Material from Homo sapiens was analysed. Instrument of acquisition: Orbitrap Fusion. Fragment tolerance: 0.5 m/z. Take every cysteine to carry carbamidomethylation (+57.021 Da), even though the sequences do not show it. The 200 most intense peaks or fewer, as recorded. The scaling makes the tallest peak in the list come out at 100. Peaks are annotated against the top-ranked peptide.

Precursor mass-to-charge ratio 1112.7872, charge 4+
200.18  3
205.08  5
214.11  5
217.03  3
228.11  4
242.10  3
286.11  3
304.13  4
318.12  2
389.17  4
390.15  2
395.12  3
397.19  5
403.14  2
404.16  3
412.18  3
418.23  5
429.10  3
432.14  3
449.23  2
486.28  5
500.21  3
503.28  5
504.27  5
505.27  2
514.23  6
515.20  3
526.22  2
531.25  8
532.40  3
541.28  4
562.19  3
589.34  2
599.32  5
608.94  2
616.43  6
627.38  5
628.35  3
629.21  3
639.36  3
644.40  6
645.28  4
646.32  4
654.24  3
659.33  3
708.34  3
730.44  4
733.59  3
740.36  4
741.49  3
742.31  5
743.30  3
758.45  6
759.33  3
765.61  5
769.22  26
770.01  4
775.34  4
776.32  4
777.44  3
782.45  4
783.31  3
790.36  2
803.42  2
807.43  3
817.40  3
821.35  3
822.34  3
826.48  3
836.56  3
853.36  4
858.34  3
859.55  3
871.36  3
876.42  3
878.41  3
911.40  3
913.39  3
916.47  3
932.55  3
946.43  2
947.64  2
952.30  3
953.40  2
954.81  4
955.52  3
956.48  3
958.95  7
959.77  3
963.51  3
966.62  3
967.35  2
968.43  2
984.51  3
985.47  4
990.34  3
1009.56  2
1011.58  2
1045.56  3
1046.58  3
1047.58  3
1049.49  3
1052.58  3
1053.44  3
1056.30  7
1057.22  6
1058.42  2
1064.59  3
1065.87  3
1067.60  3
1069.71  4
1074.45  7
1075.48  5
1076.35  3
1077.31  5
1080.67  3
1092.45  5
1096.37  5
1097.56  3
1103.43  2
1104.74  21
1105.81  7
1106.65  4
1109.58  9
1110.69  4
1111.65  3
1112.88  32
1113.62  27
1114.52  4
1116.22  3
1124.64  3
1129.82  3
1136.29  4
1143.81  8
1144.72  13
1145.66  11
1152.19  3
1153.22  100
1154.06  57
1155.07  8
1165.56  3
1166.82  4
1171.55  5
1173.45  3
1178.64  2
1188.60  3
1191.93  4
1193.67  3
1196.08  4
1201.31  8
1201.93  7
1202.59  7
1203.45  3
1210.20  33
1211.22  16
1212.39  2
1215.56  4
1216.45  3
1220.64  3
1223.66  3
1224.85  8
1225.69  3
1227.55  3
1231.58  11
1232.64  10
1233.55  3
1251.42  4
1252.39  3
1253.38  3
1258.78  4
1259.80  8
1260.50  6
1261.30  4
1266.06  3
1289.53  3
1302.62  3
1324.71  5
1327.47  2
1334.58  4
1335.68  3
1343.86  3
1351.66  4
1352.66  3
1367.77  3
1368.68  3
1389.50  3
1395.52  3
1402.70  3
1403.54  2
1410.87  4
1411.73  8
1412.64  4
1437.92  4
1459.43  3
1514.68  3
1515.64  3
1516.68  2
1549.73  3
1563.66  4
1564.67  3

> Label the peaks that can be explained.
412.18 → y(3)
541.28 → y(4)
1047.58 → y(8)
1231.58 → y(10)
1302.62 → y(11)
1104.74 → y(20)++
1153.22 → y(21)++
769.22 → y(21)+++
1210.20 → y(22)++
205.08 → b(2)
304.13 → b(3)
418.23 → b(4)
531.25 → b(5)
644.40 → b(6)
775.34 → b(7)
876.42 → b(8)
963.51 → b(9)
1223.66 → b(11)
1351.66 → b(12)
1514.68 → b(13)
1201.31 → y(22)-H2O++
532.40 → b(5) iso1
1232.64 → y(10) iso1
1352.66 → b(12) iso1
1515.64 → b(13) iso1

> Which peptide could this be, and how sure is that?
* GFVNILMTSFLQYISSEVNPPSDETDSSSAPSK(+8)EQLEQEK(+8) (secure)

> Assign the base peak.
For m/z 1153.22, the assignment is y(21)++: the last 21 residues (PPSDETDSSSAPSKEQLEQEK), charge 2+.

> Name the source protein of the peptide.
Eukaryotic translation initiation factor 4 gamma 2 (EIF4G2, P78344), residues 767 to 806.